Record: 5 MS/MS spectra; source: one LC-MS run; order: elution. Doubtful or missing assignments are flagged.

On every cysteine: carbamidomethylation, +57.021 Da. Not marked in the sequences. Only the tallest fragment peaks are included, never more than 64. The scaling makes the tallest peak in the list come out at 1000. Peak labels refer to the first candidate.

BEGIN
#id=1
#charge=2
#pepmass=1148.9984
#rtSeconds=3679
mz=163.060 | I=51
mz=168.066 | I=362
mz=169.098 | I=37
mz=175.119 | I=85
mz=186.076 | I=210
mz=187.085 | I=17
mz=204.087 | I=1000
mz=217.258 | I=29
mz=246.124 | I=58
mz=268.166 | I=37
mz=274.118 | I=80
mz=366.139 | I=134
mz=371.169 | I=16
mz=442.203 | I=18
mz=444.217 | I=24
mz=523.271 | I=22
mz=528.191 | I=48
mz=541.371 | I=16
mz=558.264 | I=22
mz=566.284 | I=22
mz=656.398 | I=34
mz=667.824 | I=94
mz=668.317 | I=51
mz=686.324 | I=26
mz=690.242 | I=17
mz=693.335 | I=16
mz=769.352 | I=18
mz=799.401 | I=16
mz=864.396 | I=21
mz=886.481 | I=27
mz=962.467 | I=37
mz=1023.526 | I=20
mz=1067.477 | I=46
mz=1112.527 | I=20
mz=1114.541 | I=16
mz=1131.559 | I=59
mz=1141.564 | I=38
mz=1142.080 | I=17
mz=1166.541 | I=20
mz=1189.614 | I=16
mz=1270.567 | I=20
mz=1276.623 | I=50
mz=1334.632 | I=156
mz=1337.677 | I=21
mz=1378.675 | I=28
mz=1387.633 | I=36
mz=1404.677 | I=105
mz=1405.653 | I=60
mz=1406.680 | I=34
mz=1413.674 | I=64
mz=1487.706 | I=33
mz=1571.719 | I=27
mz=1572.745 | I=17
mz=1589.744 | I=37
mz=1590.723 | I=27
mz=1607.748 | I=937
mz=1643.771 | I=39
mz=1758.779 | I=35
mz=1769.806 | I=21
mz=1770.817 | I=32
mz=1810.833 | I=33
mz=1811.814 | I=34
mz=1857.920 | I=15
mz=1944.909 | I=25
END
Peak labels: oxonium HexNAc 204.087 | Y1 1607.748 | oxonium HexNAc-2H2O 168.066 | oxonium HexNAc-H2O 186.076 | oxonium HexHexNAc 366.139 | Y0 1404.677 | y1 175.119 | b2 274.118 | y11 1131.559 | a2 246.124 | oxonium Hex2HexNAc 528.191 | int PA 169.098 | int PAV 268.166 | Y2 1810.833 | y11²⁺ 566.284 | b5-H2O 523.271 | y8 864.396 | b4 442.203 | y6 693.335 | y11-NH3 1114.541 | b3 371.169
Peptide candidates: {"SWPAVGN(HexNAc2Hex3)CSSALR": "90%"}
Formula: C93H149N21O44S
Precursor mass error: +1.5 ppm
Cleavages seen: 6 of 12
Taxon: Homo sapiens

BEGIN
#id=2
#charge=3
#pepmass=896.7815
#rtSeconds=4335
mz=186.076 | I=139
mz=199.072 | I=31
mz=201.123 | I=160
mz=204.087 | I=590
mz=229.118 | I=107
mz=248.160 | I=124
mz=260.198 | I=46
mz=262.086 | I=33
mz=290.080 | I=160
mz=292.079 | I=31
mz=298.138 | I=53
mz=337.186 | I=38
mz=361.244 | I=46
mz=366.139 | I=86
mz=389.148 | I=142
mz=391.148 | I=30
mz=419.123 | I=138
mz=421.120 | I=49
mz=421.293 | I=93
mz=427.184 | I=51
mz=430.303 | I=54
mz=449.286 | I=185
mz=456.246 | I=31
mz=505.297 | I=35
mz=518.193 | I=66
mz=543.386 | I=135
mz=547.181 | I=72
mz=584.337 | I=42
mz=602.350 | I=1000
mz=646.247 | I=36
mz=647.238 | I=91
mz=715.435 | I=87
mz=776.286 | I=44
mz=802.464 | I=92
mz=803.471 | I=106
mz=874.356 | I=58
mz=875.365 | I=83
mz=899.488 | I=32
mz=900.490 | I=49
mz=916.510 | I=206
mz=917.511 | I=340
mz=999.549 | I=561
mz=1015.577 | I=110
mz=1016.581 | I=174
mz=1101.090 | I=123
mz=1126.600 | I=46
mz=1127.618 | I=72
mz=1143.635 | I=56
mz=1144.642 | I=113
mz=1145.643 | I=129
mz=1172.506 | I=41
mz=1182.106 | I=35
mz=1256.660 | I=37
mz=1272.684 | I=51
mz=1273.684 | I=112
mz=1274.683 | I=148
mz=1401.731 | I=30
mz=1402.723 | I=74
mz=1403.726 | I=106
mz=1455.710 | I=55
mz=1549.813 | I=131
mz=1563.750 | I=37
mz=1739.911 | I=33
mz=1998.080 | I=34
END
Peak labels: oxonium HexNAc 204.087 | Y1²⁺ 999.549 | b4 449.286 | oxonium HexNAc-H2O 186.076 | y5 543.386 | Y2²⁺ 1101.090 | a4 421.293 | oxonium HexHexNAc 366.139 | y4 430.303 | y2 260.198 | Y3²⁺ 1182.106 | Y1 1998.080 | int QVDI 456.246
Peptide candidates: {"VVLHPN(HexNAc2Hex3)YSQVDIGLIK with an M+1 precursor": "90%"}
Formula: C117H191N23O48
Cleavages seen: 4 of 15
Taxon: Homo sapiens

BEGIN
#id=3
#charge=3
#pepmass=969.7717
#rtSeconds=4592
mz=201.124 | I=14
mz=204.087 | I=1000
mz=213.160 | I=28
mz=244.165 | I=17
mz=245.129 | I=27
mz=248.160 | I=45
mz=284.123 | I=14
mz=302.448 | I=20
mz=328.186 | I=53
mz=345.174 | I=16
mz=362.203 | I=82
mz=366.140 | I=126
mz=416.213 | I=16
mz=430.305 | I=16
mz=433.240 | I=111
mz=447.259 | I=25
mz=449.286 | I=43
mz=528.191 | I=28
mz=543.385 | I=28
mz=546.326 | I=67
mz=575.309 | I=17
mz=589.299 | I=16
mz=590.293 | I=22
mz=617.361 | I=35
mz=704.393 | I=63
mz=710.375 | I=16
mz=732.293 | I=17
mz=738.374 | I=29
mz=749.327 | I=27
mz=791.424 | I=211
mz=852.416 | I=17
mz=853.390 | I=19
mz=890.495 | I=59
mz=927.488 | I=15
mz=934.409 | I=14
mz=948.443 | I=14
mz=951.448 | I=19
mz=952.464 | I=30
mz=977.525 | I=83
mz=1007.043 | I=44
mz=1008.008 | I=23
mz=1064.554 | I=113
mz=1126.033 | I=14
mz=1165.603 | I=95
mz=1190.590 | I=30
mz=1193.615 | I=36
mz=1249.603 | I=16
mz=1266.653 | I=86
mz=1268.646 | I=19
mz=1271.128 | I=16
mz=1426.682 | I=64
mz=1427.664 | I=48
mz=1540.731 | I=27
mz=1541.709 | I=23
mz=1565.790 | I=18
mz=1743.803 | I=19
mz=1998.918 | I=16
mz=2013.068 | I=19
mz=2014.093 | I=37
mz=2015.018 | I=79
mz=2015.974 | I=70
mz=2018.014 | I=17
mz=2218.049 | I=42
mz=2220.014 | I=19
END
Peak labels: -
Peptide candidates: no peptide assigned

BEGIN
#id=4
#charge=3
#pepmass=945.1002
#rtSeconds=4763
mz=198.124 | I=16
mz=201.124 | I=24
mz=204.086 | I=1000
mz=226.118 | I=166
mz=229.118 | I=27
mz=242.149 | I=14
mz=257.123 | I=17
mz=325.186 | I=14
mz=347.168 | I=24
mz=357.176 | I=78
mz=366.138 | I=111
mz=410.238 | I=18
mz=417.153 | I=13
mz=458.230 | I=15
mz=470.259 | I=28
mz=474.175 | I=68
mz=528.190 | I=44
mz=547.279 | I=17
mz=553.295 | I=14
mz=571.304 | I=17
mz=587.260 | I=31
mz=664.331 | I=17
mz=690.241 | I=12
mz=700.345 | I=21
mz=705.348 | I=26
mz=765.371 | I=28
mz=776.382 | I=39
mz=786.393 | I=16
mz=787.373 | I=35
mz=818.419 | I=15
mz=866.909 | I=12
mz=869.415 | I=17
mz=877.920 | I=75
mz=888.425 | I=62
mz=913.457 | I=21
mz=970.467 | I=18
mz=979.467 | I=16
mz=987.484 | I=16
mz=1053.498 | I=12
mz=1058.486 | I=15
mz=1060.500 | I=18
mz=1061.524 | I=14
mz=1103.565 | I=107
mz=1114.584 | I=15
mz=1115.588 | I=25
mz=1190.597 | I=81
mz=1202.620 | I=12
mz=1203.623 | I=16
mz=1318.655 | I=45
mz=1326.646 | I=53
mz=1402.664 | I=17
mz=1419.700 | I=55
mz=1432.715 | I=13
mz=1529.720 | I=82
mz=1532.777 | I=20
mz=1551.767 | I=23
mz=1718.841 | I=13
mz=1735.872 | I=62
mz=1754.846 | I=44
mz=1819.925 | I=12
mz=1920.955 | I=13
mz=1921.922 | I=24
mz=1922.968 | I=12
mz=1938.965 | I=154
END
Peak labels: oxonium HexNAc 204.086 | int PQ 226.118 | Y1 1938.965 | oxonium HexHexNAc 366.138 | y4 474.175 | Y0 1735.872 | y8 888.425 | y12 1326.646 | oxonium Hex2HexNAc 528.190 | y14²⁺ 776.382 | y7 787.373 | y5 587.260 | int VT 201.124 | y14 1551.767 | y6 700.345 | b4 410.238 | y2 257.123 | y9 987.484 | int PQ-CO 198.124 | y3 417.153
Peptide candidates: {"ALPQPQN(HexNAc3Hex3)VTSLLGCTH with an M+2 precursor": "90%"}
Formula: C116H191N25O54S
Cleavages seen: 10 of 15
Taxon: Homo sapiens

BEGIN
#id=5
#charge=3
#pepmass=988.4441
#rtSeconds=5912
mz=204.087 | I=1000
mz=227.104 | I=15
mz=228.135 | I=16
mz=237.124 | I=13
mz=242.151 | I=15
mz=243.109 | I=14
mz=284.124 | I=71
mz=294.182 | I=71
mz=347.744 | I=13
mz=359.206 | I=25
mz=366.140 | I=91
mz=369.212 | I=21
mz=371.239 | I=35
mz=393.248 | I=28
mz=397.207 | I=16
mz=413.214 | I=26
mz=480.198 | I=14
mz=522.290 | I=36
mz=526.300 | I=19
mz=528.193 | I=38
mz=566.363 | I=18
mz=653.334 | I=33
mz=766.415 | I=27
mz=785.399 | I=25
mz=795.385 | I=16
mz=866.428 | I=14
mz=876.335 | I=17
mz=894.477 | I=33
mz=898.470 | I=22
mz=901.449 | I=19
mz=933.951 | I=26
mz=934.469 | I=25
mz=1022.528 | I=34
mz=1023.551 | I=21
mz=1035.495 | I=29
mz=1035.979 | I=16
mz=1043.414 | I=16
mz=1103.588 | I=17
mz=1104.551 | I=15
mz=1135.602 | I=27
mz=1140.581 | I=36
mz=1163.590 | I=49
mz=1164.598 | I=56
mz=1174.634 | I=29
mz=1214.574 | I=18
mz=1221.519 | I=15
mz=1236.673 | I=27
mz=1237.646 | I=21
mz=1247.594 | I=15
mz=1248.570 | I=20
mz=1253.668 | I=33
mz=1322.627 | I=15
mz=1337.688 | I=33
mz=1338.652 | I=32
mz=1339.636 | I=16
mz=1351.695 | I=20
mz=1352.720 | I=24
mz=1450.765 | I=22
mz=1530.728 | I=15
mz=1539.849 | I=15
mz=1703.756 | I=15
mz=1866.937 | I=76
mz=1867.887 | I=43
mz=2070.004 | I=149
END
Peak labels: oxonium HexNAc 204.087 | Y1 2070.004 | oxonium HexHexNAc 366.140 | Y0 1866.937 | y2 294.182 | oxonium Hex2HexNAc 528.193 | y4 522.290 | y8 1022.528 | y7 894.477 | y5 653.334 | Y1²⁺ 1035.495 | y3 393.248 | y9 1135.602 | y10 1236.673 | y6 766.415 | Y0²⁺ 933.951 | y11 1351.695 | b11 1214.574 | b15-NH3 1703.756 | b3 242.151
Peptide candidates: {"LGACN(HexNAc3Hex3)DTLQQLMEVFK with an M+1 precursor": "90%"}
Formula: C122H200N24O56S2
Cleavages seen: 11 of 15
Taxon: Homo sapiens

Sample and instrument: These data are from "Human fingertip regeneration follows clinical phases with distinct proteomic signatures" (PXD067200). The biological material was derived from Homo sapiens. The sample: material: wound fluid; clinical group: fingertip amputation wound; treatment: silicone finger cap. For digestion, trypsin was used. Recorded on Q Exactive HF.